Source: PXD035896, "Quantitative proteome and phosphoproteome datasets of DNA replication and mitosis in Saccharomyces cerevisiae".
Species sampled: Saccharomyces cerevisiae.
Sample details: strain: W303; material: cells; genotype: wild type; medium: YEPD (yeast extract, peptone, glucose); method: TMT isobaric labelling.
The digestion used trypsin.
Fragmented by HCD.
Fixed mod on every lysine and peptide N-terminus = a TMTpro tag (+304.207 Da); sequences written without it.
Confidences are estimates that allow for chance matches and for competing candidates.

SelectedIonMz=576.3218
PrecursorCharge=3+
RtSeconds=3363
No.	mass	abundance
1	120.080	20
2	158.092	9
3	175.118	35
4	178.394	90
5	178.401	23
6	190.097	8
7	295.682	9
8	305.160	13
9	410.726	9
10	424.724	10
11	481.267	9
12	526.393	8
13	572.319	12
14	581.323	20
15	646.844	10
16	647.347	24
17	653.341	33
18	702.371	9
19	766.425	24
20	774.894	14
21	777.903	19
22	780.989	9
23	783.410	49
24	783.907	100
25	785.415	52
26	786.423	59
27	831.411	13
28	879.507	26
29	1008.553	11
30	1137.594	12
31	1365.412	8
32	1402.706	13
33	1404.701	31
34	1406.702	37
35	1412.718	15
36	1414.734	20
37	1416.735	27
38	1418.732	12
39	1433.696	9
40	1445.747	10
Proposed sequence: EREEILSMIFR
Estimated probability: 99%
Mods: only the fixed ones | Calculated monoisotopic mass: 1725.9408 Da | Error: +1.6 ppm | Bond coverage: 9 of 10 | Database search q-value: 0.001 | Protein: Epsin-3 (ENT3, P47160) | Protein's organism: Saccharomyces cerevisiae
Explained peaks:
mz,ion
175.118,y(1)
653.341,y(5)
766.425,y(6)
879.507,y(7)
1008.553,y(8)
1137.594,y(9)
647.347,y(10)++
295.682,b(2)++
424.724,b(4)++
481.267,b(5)++
581.323,b(7)++
646.844,b(8)++
158.092,y(1)-NH3
305.160,y(2)-NH3
702.371,b(3)-NH3
831.411,b(4)-NH3
572.319,b(7)-H2O++
120.080,immonium F